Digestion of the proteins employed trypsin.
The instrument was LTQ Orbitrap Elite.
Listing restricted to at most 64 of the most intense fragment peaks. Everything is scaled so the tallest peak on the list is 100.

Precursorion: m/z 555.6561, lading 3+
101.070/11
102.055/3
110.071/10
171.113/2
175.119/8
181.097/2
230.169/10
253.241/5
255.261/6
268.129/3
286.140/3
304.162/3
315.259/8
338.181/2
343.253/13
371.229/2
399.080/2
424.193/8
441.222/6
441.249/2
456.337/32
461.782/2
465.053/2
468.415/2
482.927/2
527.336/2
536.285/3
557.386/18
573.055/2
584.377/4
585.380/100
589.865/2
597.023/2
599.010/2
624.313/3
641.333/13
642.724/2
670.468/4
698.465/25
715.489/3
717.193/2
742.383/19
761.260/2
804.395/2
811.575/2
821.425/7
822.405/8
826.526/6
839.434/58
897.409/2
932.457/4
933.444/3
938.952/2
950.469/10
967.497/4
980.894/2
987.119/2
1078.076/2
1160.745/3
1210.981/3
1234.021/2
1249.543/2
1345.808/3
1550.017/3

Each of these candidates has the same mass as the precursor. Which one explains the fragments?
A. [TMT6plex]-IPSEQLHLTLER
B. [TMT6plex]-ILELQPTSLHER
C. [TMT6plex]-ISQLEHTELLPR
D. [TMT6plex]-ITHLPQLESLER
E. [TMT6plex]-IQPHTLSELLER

The answer is [TMT6plex]-ILELQPTSLHER, option B. In terms of matched b and y ions, the counts are 4 for A, 12 for B, 2 for C, 3 for D and 3 for E.

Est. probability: 0.99
Annotated peaks: y1 at 175.119, y2 at 304.162, y3 at 441.222, y5 at 641.333, y6 at 742.383, y7 at 839.434, y8 at 967.497, b1 at 343.253, b2 at 456.337, b3 at 585.380, b4 at 698.465, b5 at 826.526, y3-NH3 at 424.193, y5-NH3 at 624.313, y7-H2O at 821.425, y7-NH3 at 822.405, y8-NH3 at 950.469, a1 at 315.259, a3 at 557.386, a4 at 670.468, internal-PTS-H2O at 268.129, internal-PTS at 286.140, internal-SLH at 338.181, internal-PTSLH at 536.285, immonium Q at 101.070, immonium E at 102.055, immonium H at 110.071, whole tag at 230.169